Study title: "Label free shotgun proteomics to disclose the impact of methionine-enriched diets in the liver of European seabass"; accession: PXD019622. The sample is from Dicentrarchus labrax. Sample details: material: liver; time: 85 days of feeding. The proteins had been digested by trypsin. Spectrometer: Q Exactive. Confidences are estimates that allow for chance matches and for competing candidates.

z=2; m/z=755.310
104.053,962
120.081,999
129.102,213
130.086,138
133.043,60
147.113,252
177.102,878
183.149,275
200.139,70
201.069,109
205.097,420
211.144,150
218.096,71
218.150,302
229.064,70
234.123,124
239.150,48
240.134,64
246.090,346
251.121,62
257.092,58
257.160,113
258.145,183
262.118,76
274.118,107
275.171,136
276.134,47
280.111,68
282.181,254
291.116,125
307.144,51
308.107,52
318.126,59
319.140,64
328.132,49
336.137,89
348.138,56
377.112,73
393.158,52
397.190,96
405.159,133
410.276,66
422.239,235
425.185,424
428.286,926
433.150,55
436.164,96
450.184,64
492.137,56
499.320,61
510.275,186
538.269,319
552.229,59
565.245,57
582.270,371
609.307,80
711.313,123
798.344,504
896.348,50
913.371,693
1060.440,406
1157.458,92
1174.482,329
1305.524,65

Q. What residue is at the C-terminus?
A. K = lysine.

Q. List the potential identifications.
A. GFMNFDSEC(+57.02)FQK
Confidence: secure, 99%

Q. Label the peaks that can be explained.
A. immonium M 104.053, immonium F 120.081, y1-H2O 129.102, y1-NH3 130.086, immonium C(cam) 133.043, y1 147.113, a2 177.102, b2 205.097, int MN-CO 218.096, int NF-CO 234.123, int MN 246.090, y2-H2O 257.160, y2-NH3 258.145, int NF 262.118, y2 275.171, int FQ 276.134, int C(+57.02)F-CO 280.111, int C(+57.02)F 308.107, b3-H2O 318.126, b3 336.137, int SEC(+57.02) 377.112, int FMN 393.158, y3 422.239, b4-NH3 433.150, int C(+57.02)FQ 436.164, b4 450.184, int DSEC(+57.02) 492.137, y4-NH3 565.245, y4 582.270, y5 711.313, y6 798.344, y7-NH3 896.348, y7 913.371, y8 1060.440, y9-NH3 1157.458, y9 1174.482, y10 1305.524

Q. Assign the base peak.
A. The ion immonium F gives the peak at m/z 120.081; it corresponds to the immonium ion of phenylalanine.

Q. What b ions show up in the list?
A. b2, b3 and b4.